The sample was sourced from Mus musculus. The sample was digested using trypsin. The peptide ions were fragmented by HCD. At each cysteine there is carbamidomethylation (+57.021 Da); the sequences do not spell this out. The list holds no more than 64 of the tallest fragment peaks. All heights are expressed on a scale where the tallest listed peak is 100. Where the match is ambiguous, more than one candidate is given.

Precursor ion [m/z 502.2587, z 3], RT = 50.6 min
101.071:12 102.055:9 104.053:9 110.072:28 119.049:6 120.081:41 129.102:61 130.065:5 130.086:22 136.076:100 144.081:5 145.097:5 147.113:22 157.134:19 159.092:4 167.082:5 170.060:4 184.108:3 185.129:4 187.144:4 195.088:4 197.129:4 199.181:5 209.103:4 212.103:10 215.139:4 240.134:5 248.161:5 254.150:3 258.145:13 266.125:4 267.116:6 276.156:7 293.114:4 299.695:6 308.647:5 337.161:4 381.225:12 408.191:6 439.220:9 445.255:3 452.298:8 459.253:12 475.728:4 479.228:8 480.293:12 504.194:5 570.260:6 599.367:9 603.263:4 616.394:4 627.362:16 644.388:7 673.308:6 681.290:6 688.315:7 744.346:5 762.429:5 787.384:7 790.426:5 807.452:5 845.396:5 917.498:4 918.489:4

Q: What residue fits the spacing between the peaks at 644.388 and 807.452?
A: It works out to 163.064, which fits tyrosine (Y) (residue mass 163.063).

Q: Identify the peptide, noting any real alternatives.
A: QLRVFYQMYEK
Probability: 99%

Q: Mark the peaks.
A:
* 101.071 = a1+
* 102.055 = immonium E
* 104.053 = immonium M
* 120.081 = immonium F
* 129.102 = y1-H2O+
* 130.086 = y1-NH3+
* 136.076 = immonium Y
* 147.113 = y1+
* 258.145 = y2-H2O+
* 276.156 = y2+
* 293.114 = internal-YE
* 381.225 = b3-NH3+
* 439.220 = y3+
* 459.253 = b7-H2O++
* 480.293 = b4-NH3+
* 570.260 = y4+
* 616.394 = a5+
* 627.362 = b5-NH3+
* 644.388 = b5+
* 681.290 = y5-NH3+
* 790.426 = b6-NH3+
* 807.452 = b6+
* 917.498 = b7-H2O+
* 918.489 = b7-NH3+

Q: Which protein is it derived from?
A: Isoleucine--tRNA ligase, mitochondrial (Iars2, Q8BIJ6), residues 223 to 233.

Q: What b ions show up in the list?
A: b5 and b6.